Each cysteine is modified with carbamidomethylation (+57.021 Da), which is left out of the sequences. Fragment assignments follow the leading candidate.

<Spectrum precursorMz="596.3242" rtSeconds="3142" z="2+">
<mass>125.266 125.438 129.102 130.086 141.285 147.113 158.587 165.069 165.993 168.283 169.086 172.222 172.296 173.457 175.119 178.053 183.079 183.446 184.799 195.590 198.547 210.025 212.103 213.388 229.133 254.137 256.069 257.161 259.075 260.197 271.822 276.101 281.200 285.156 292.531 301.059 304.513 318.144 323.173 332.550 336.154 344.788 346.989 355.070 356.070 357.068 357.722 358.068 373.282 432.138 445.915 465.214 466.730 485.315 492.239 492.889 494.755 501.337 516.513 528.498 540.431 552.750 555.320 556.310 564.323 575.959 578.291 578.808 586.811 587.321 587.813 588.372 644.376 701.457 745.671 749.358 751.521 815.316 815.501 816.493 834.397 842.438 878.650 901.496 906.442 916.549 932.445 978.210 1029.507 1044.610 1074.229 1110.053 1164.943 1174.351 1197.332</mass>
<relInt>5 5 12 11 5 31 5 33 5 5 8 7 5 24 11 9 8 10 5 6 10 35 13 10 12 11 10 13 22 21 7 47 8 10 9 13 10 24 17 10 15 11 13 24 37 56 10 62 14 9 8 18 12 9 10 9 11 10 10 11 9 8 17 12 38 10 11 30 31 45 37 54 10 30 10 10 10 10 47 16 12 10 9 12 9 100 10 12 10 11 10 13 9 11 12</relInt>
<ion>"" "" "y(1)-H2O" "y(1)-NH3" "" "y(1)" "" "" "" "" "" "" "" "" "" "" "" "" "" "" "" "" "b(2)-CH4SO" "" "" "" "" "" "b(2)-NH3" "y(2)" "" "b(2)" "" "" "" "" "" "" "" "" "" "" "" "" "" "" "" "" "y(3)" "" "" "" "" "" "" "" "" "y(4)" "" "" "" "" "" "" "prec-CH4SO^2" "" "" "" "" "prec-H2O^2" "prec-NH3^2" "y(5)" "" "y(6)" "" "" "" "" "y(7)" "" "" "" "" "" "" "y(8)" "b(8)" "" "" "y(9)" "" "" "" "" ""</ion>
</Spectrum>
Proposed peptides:
#1 M(ox)QTNLSQLIK (0.99)
PTMs: oxidation on M1
Chemical formula: C50H90N14O17S
Calculated mass: 1190.6329 Da
Explained intensity: 35%
Cleavages seen: 9 of 9
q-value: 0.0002
Protein: Adenine deaminase (ade, Q3ZXH1)
Organism: Dehalococcoides mccartyi
Neutral mass: 1190.634 Da

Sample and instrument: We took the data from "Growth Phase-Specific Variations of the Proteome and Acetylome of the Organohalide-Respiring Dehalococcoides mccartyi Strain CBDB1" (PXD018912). The sample was prepared from Dehalococcoides mccartyi CBDB1. The study examines how the proteome and the lysine acetylome of the organohalide-respiring bacterium Dehalococcoides mccartyi strain CBDB1 change across growth phases when it grows on 1,2,3-trichlorobenzene. Triplicate cultures were harvested in exponential and stationary phase. A second experiment also covered the inoculum and a control culture without electron acceptor, alongside transcript quantification of reductive dehalogenase genes. The peptides result from digestion with trypsin.